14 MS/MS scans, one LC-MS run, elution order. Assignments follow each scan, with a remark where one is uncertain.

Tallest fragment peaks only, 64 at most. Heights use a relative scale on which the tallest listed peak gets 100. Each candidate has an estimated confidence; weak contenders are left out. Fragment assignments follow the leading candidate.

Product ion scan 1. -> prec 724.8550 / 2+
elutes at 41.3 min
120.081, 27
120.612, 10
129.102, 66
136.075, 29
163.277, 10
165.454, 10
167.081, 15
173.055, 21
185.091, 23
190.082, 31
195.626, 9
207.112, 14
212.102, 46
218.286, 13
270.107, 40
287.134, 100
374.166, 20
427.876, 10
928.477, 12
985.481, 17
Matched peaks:
* 190.082 = y2 +NG
* 287.134 = y3 +P
* 374.166 = y4 +S
* 928.477 = b10
* 173.055 = y2-NH3
* 270.107 = y3-NH3
* 167.081 = internal-SP-H2O
* 185.091 = internal-SP
* 212.102 = internal-PN
* 120.081 = immonium F
Proposed sequence: GIKGDSSSPVFSPNG
How sure: 90%
Other candidates: none close
Theoretical neutral mass: 1447.6943 Da | Mass error: +0.8 ppm | Intensity explained: 64% | Source protein: Dipeptidyl-peptidase 5 (AFUA_2G09030, P0C959) | Measured neutral mass: 1447.695 Da

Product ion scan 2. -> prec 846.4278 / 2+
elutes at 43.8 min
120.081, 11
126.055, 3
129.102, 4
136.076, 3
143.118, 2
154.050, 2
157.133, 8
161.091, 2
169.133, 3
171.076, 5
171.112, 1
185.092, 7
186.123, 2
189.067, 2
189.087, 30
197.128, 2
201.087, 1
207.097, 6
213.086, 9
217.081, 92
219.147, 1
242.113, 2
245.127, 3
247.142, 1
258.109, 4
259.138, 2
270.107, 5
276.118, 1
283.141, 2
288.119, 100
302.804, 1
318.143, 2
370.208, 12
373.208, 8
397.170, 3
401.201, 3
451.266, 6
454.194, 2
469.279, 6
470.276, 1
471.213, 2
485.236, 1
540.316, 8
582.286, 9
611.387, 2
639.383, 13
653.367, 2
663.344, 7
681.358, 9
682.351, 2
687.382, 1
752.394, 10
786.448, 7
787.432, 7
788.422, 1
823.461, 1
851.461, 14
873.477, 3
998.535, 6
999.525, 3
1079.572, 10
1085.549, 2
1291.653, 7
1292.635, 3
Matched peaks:
* 207.097 = y2 +TS
* 1079.572 = y11
* 1291.653 = y13 +PD
* 217.081 = b2 +SE
* 288.119 = b3 +A
* 401.201 = b4 +I
* 276.118 = y3-H2O
* 270.107 = b3-H2O
* 189.087 = a2
* 373.208 = a4
* 143.118 = internal-VA-CO
* 171.112 = internal-VA
* 185.092 = internal-PS
* 186.123 = internal-GK
* 201.087 = internal-EA
* 213.086 = internal-PD
* 219.147 = internal-VF-CO
* 242.113 = internal-PSG
* 247.142 = internal-VF
* 370.208 = internal-PSGK
* 397.170 = internal-PDPS
* 454.194 = internal-PDPSG
* 469.279 = internal-PSGKV
* 540.316 = internal-PSGKVA
* 582.286 = internal-PDPSGK
* 120.081 = immonium F
Proposed sequence: SEAIPDPSGKVAVFSTS
How sure: 50%
Other candidates: none close
Measured neutral mass: 1690.841 Da

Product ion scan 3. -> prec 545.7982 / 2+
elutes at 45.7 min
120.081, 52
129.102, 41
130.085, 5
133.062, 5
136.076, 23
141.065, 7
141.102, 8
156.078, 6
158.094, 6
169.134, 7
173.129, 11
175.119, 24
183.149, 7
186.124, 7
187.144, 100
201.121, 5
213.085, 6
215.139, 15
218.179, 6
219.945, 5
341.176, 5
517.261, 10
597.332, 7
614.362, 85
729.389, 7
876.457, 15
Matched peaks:
* 175.119 = y1 +R
* 614.362 = y6
* 729.389 = y7 +D
* 876.457 = y8 +F
* 215.139 = b2 +TI
* 158.094 = y1-NH3
* 597.332 = y6-NH3
* 187.144 = a2
* 213.085 = internal-DP
* 120.081 = immonium F
Proposed sequence: TIFDPASLAR
How sure: 90%
Other candidates: none close
Theoretical neutral mass: 1089.5819 Da | Mass error: -0.0 ppm | Intensity explained: 67% | Source protein: Alpha-1,2-mannosidase family protein, putative (AFUA_1G10790, Q4WT26) | Measured neutral mass: 1089.582 Da

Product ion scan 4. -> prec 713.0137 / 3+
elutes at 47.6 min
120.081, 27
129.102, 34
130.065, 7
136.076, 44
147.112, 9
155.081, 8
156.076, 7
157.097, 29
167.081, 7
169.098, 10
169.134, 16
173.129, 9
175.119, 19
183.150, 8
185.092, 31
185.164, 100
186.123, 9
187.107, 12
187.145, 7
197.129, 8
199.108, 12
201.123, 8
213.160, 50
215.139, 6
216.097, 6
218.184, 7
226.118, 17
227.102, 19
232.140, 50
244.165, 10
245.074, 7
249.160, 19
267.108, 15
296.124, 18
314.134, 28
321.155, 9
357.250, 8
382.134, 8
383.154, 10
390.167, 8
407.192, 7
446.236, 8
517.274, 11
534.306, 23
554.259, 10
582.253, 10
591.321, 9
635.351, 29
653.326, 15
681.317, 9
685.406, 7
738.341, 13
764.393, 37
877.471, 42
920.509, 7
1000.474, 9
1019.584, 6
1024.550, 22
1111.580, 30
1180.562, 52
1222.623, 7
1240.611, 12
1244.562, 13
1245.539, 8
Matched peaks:
* 175.119 = y1 +R
* 232.140 = y2 +G
* 446.236 = y4 +VD
* 738.341 = y6 +YE
* 1000.474 = y8 +YV
* 1244.562 = y10 +PM[Oxidation]
* 213.160 = b2 +LV
* 1180.562 = y10-CH4SO
* 185.164 = a2
* 382.134 = internal-DEH
* 136.076 = immonium Y
Proposed sequence: LVVSIDEHPM[Oxidation]YVYEVDGR
How sure: 85%
Other candidates: none close
Theoretical neutral mass: 2136.0198 Da | Mass error: -0.2 ppm | Intensity explained: 33% | Measured neutral mass: 2136.019 Da

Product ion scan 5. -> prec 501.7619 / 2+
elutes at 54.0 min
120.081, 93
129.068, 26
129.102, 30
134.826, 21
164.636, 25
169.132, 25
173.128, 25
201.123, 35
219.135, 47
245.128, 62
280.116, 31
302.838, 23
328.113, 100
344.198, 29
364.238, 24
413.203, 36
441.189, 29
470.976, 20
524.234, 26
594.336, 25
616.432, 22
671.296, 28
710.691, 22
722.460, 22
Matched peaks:
* 219.135 = y2 +TV
* 245.128 = b2 +FP
* 344.198 = b3 +V
* 671.296 = b6 +PDD
* 201.123 = y2-H2O
* 328.113 = internal-PDD
* 524.234 = internal-PVPDD
* 120.081 = immonium F
Proposed sequence: FPVPDDITV
How sure: 98%
Other candidates: none close
Theoretical neutral mass: 1001.5070 Da | Mass error: +2.3 ppm | Intensity explained: 51% | Measured neutral mass: 1001.509 Da

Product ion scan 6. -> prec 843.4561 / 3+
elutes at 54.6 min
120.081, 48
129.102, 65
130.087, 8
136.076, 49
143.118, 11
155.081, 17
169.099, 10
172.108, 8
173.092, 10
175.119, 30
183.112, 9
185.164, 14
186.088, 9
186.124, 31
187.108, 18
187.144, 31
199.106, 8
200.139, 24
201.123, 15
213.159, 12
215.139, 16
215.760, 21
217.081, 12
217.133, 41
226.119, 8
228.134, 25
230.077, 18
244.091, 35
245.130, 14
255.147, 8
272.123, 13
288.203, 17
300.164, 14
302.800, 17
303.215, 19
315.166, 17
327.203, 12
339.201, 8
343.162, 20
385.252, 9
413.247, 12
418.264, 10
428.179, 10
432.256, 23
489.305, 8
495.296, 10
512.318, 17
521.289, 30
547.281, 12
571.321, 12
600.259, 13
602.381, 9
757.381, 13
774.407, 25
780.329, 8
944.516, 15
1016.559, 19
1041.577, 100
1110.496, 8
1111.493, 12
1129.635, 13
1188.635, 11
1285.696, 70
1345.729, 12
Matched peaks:
* 175.119 = y1 +R
* 303.215 = y2 +K
* 432.256 = y3 +E
* 547.281 = y4 +D
* 774.407 = y6 +NI
* 944.516 = y8 +GL
* 1041.577 = y9 +P
* 521.289 = y9++
* 1188.635 = y10 +F
* 1285.696 = y11 +P
* 186.124 = b2 +GK
* 300.164 = b3 +N
* 413.247 = b4 +I
* 512.318 = b5 +V
* 571.321 = b12++
* 757.381 = y6-NH3
* 169.099 = b2-NH3
* 495.296 = b5-NH3
* 385.252 = a4
* 155.081 = internal-PG
* 173.092 = internal-AT
* 185.164 = internal-IV-CO
* 199.106 = internal-TP
* 200.139 = internal-NI-CO
* 213.159 = internal-IV
* 217.081 = internal-SE
* 228.134 = internal-NI
* 327.203 = internal-NIV
* 343.162 = internal-NID
* 120.081 = immonium F
Proposed sequence: GKNIVIATGSEATPFPGLNIDEKR picked at isotope +1
How sure: 99%
Other candidates: none close
Theoretical neutral mass: 2526.3442 Da | Intensity explained: 54% | Source protein: Dihydrolipoyl dehydrogenase (AFUA_2G02100, Q4WIE8) | Measured neutral mass: 2527.346 Da (M+1 peak)

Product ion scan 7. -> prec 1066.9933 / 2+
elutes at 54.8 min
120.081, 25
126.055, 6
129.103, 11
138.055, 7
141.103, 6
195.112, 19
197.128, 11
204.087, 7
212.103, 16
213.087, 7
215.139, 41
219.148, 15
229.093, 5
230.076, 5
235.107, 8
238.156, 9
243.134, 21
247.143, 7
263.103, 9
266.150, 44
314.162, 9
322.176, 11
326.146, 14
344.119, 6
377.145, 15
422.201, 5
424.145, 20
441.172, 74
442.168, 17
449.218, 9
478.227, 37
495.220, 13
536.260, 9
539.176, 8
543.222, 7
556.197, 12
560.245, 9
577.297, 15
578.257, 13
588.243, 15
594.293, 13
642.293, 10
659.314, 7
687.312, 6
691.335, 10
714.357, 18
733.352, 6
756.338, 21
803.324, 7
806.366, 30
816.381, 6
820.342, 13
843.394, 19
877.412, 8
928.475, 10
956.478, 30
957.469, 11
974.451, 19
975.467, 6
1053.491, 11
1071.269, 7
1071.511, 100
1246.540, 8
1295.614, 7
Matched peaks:
* 820.342 = y7
* 243.134 = b2 +EL
* 956.478 = b9
* 877.412 = b16++
* 803.324 = y7-NH3
* 322.176 = b3-H2O
* 1295.614 = b12-H2O
* 215.139 = a2
* 120.081 = immonium F
Proposed sequence: ELPPAPDVHELDPNNDFVD
How sure: 60%
Other candidates: none close
Measured neutral mass: 2131.972 Da

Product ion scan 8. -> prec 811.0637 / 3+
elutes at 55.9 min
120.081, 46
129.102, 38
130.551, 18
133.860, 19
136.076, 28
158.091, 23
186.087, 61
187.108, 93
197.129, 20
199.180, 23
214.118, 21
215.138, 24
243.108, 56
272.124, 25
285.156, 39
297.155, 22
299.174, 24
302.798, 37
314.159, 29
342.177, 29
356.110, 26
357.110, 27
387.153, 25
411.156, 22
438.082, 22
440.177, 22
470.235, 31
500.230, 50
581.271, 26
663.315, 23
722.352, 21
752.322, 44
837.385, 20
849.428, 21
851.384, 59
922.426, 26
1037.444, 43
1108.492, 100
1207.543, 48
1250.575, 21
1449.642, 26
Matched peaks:
* 187.108 = y2 +AP
* 272.124 = b3 +DGV
* 387.153 = b4 +D
* 752.322 = b7 +VEH
* 851.384 = b8 +V
* 922.426 = b9 +A
* 1037.444 = b10 +D
* 1108.492 = b11 +A
* 1207.543 = b12 +V
* 1449.642 = b15 +NAG
* 243.108 = internal-NAG
* 285.156 = internal-AVN
* 342.177 = internal-NQV
Proposed sequence: DGVDVEHVADAVNAGVLGNANQVAP
How sure: 90%
Other candidates: none close
Theoretical neutral mass: 2430.1775 Da | Mass error: -3.4 ppm | Intensity explained: 44% | Source protein: Uncharacterized protein (AFUA_4G09310, Q4WPH8) | Measured neutral mass: 2430.169 Da

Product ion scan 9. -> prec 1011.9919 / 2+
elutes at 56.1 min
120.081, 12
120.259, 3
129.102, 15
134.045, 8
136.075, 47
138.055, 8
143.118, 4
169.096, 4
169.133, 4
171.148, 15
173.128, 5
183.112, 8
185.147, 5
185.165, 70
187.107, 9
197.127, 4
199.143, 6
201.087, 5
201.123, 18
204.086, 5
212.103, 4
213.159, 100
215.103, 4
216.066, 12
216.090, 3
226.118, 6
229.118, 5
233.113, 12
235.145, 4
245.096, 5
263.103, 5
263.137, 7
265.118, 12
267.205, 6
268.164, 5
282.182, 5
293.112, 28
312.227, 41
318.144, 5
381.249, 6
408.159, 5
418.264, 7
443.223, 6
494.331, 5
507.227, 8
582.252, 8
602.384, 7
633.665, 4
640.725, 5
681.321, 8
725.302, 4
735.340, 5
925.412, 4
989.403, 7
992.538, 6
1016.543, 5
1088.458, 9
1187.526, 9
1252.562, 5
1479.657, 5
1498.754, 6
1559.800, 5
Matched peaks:
* 134.045 = y1 +D
* 233.113 = y2 +V
* 213.159 = b2 +VL
* 312.227 = b3 +V
* 992.538 = b9
* 1498.754 = b13
* 215.103 = y2-H2O
* 185.165 = a2
* 169.096 = internal-VS-H2O
* 171.148 = internal-VV-CO
* 173.128 = internal-SI-CO
* 183.112 = internal-SI-H2O
* 187.107 = internal-VS
* 199.143 = internal-VV
* 201.123 = internal-SI
* 229.118 = internal-ID
* 235.145 = internal-YV-CO
* 245.096 = internal-PM[Oxidation]
* 263.137 = internal-YV
* 265.118 = internal-YE-CO
* 293.112 = internal-YE
* 408.159 = internal-PM[Oxidation]Y
* 507.227 = internal-PM[Oxidation]YV
* 136.075 = immonium Y
Proposed sequence: VLVVSIDEHPM[Oxidation]YVYEVD
How sure: 50%
Other candidates: none close
Measured neutral mass: 2021.969 Da

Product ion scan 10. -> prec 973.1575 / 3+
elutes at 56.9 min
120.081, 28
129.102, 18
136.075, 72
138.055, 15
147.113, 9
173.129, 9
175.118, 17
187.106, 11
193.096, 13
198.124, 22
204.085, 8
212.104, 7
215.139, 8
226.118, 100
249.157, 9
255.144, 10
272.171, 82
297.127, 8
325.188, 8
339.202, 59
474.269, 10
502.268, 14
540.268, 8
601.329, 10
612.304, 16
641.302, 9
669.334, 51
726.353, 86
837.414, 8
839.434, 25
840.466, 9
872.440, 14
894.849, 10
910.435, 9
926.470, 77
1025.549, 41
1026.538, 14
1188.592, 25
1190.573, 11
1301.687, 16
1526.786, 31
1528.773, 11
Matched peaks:
* 175.118 = y1 +R
* 272.171 = y2 +P
* 612.304 = y5 +PNE
* 669.334 = y6 +G
* 726.353 = y7 +G
* 839.434 = y8 +L
* 926.470 = y9 +S
* 1025.549 = y10 +V
* 1188.592 = y11 +Y
* 1301.687 = y12 +L
* 1526.786 = y14 +PQ
* 872.440 = b9
* 255.144 = y2-NH3
* 187.106 = internal-VS
* 198.124 = internal-PQ-CO
* 212.104 = internal-PN
* 215.139 = internal-TI
* 226.118 = internal-PQ
* 325.188 = internal-VPQ
* 339.202 = internal-PQL
* 502.268 = internal-PQLY
* 601.329 = internal-PQLYV
* 136.075 = immonium Y
Proposed sequence: ATITNTGNVAGYEVPQLYVSLGGPNEPR
How sure: 90%
Other candidates: none close
Theoretical neutral mass: 2916.4618 Da | Mass error: -3.8 ppm | Intensity explained: 79% | Measured neutral mass: 2916.451 Da

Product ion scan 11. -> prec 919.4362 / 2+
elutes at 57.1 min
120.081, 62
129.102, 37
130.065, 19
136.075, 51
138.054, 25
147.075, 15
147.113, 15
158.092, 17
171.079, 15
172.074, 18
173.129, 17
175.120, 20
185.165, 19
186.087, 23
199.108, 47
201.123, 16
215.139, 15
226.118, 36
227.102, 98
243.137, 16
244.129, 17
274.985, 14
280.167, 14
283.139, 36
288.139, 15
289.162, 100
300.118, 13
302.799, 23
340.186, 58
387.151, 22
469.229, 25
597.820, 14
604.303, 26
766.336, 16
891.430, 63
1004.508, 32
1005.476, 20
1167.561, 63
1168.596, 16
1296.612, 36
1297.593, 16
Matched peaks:
* 175.120 = y1 +R
* 289.162 = y2 +N
* 604.303 = y5 +TVD
* 891.430 = y7 +TW
* 1004.508 = y8 +I
* 1167.561 = y9 +Y
* 1296.612 = y10 +E
* 300.118 = b3 +SDP
* 158.092 = y1-NH3
* 340.186 = internal-PEL
* 469.229 = internal-PELE
* 136.075 = immonium Y
Proposed sequence: SDPELEYITWTVDNR
How sure: 99%
Other candidates: none close
Theoretical neutral mass: 1836.8530 Da | Mass error: +2.6 ppm | Intensity explained: 41% | Measured neutral mass: 1836.858 Da

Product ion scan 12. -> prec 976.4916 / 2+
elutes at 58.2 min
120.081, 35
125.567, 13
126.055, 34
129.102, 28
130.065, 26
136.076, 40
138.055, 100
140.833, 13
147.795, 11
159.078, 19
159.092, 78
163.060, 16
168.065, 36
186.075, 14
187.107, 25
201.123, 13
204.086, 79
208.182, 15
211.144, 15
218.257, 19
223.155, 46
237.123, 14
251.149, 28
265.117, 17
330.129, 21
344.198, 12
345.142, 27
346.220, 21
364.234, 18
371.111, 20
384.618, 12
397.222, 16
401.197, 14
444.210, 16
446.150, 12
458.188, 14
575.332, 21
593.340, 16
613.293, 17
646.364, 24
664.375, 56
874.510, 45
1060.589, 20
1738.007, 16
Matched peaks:
* 251.149 = b2 +HI
* 364.234 = b3 +I
* 593.340 = b6 +GAT
* 664.375 = b7 +A
* 874.510 = b9 +PL
* 1060.589 = b10 +W
* 201.123 = y2-H2O
* 346.220 = b3-H2O
* 575.332 = b6-H2O
* 646.364 = b7-H2O
* 223.155 = a2
* 330.129 = internal-VDD
* 345.142 = internal-SEQ
* 397.222 = internal-PLW
* 444.210 = internal-SEQV
* 458.188 = internal-QVDD
* 613.293 = internal-PLWSE
* 159.092 = immonium W
Proposed sequence: HIIGATAPLWSEQVDDVT
How sure: 90%
Other candidates: none close
Theoretical neutral mass: 1950.9687 Da | Mass error: -0.0 ppm | Intensity explained: 43% | Measured neutral mass: 1950.969 Da

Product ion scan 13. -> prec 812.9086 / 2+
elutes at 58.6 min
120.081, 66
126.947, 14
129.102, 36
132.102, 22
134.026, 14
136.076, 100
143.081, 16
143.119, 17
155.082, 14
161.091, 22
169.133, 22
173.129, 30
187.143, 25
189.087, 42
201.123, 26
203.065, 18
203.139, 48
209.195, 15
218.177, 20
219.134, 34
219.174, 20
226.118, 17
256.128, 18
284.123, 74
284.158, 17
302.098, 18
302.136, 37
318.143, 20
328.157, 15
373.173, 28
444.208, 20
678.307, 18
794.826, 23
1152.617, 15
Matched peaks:
* 132.102 = y1 +L
* 219.134 = y2 +S
* 203.065 = b2 +DS
* 302.136 = b3 +V
* 373.173 = b4 +A
* 444.208 = b5 +A
* 201.123 = y2-H2O
* 284.123 = b3-H2O
* 136.076 = immonium Y
Proposed sequence: DSVAAAGQDYLTITSL
How sure: 90%
Other candidates: none close
Theoretical neutral mass: 1623.7992 Da | Mass error: +2.1 ppm | Intensity explained: 38% | Measured neutral mass: 1623.803 Da

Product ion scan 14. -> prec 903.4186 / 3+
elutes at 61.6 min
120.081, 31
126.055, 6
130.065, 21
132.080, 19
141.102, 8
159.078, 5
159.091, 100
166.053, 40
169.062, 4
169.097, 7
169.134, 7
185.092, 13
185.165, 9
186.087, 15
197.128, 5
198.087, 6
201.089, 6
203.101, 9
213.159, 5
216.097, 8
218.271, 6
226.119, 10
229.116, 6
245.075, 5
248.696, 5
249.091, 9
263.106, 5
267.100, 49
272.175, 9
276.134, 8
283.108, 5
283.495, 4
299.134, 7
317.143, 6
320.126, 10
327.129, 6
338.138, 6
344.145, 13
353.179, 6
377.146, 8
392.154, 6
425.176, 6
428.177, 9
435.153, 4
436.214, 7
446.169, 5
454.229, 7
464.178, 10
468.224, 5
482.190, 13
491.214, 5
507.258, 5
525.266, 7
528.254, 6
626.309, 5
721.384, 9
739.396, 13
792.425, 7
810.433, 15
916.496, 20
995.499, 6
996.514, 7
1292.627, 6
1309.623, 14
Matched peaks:
* 166.053 = y1 +M[Oxidation]
* 267.100 = y2 +T
* 338.138 = y3 +A
* 482.190 = y5 +SG
* 169.097 = b2 +AP
* 353.179 = b4 +SP
* 454.229 = b5 +T
* 525.266 = b6 +A
* 626.309 = b7 +T
* 739.396 = b8 +L
* 810.433 = b9 +A
* 1309.623 = b14
* 203.101 = y2-CH4SO
* 249.091 = y2-H2O
* 320.126 = y3-H2O
* 377.146 = y4-H2O
* 464.178 = y5-H2O
* 436.214 = b5-H2O
* 507.258 = b6-H2O
* 721.384 = b8-H2O
* 792.425 = b9-H2O
* 141.102 = a2
* 185.092 = internal-PS
* 185.165 = internal-IV-CO
* 186.087 = internal-GQ
* 198.087 = internal-QS-H2O
* 201.089 = internal-AE
* 213.159 = internal-IV
* 216.097 = internal-QS
* 229.116 = internal-VE
* 245.075 = internal-ED
* 276.134 = internal-FQ
* 317.143 = internal-SGAT
* 344.145 = internal-VED
* 491.214 = internal-VEDF
* 120.081 = immonium F
* 159.091 = immonium W
Proposed sequence: APSPTATLAGQNAEWIVEDFQSGATM[Oxidation]
How sure: 99%
Other candidates: none close
Theoretical neutral mass: 2707.2436 Da | Mass error: -3.5 ppm | Intensity explained: 71% | Source protein: Aspergillopepsin, putaitve (AFUA_7G01200, Q4WAG2) | Measured neutral mass: 2707.234 Da

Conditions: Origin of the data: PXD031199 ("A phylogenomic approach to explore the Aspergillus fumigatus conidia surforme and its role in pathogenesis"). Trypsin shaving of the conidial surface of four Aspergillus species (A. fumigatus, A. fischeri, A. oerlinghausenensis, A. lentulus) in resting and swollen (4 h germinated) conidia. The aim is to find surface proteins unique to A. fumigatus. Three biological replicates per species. Conditions of this sample: material: conidial surface peptides (trypsin shaving); medium: potato dextrose agar. Proteins were proteolysed with trypsin. For these measurements the instrument was Q Exactive HF.